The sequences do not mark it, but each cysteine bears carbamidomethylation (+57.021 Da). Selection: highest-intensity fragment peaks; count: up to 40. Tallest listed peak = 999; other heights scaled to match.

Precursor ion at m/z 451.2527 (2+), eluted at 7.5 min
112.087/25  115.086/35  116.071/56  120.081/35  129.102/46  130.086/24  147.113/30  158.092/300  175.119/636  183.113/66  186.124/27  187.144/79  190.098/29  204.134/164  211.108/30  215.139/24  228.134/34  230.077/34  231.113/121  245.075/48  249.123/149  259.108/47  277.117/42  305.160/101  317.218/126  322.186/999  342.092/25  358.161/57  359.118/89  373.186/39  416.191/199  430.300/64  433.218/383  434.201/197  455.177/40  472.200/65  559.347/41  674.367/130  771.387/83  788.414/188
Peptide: LNDELLGK
How sure: 99%
Modified residues: none
Formula: C39H68N10O14
Calculated mass: 900.4916 Da
Mass error: -0.9 ppm
Share of listed intensity explained: 25%
Backbone bonds with an ion: 7 of 7
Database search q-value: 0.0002
Order not fixed by the main ion series: none
Annotation:
112.087/25(n/a)  115.086/35(n/a)  116.071/56(n/a)  120.081/35(n/a)  129.102/46(y1-H2O)  130.086/24(y1-NH3)  147.113/30(y1)  158.092/300(n/a)  175.119/636(n/a)  183.113/66(n/a)  186.124/27(y2-H2O)  187.144/79(n/a)  190.098/29(n/a)  204.134/164(y2)  211.108/30(b2-NH3)  215.139/24(n/a)  228.134/34(b2)  230.077/34(n/a)  231.113/121(n/a)  245.075/48(n/a)  249.123/149(n/a)  259.108/47(n/a)  277.117/42(n/a)  305.160/101(n/a)  317.218/126(y3)  322.186/999(n/a)  342.092/25(n/a)  358.161/57(internal-DEL)  359.118/89(internal-NDE)  373.186/39(n/a)  416.191/199(n/a)  430.300/64(y4)  433.218/383(n/a)  434.201/197(n/a)  455.177/40(b4-NH3)  472.200/65(b4)  559.347/41(y5)  674.367/130(y6)  771.387/83(y7-NH3)  788.414/188(y7)

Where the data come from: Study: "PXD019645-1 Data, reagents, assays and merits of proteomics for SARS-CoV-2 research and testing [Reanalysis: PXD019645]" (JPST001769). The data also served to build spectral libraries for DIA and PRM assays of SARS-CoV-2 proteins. The proteins were cleaved with trypsin. The experiment used Orbitrap Fusion Lumos as its mass spectrometer.